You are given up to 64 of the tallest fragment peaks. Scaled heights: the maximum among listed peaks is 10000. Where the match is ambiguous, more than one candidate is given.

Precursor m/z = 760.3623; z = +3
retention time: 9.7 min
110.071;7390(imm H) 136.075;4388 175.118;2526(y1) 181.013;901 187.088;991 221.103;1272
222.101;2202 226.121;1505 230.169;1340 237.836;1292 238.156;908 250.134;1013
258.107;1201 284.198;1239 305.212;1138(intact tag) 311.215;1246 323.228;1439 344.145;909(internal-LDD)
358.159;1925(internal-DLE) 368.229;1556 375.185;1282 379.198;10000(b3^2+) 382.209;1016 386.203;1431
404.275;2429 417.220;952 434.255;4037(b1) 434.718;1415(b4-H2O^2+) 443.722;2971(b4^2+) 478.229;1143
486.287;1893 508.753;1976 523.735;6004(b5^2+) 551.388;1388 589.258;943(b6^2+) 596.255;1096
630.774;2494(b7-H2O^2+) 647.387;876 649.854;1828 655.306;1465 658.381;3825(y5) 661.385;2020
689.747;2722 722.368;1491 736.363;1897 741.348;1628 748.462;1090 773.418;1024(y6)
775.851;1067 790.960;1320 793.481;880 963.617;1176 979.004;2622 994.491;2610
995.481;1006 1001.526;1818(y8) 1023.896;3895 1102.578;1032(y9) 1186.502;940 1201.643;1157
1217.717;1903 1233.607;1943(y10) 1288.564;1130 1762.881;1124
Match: (tmtpro)-EWHEC(cam)MTLDDLEQLR
ID confidence: 99%
Matched intensity: 41%
Bonds covered: 9 of 14
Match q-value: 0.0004
Source protein: DNA ligase 4 (LIG4, P49917)
Position in protein: 589-603
Organism: Homo sapiens
Observed mass: 2278.065 Da
Stretches of unproven order: W2-H3, L8-D9, L11-L14

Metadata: The sample was obtained from Homo sapiens. Experimental condition: run type: fraction series; material: spinal cord tissue; extract: high-pH reversed-phase peptide fraction; fraction: 49. Proteins were subjected to digestion with trypsin. Tandem mass spectra were obtained on Orbitrap Astral by means of HCD fragmentation.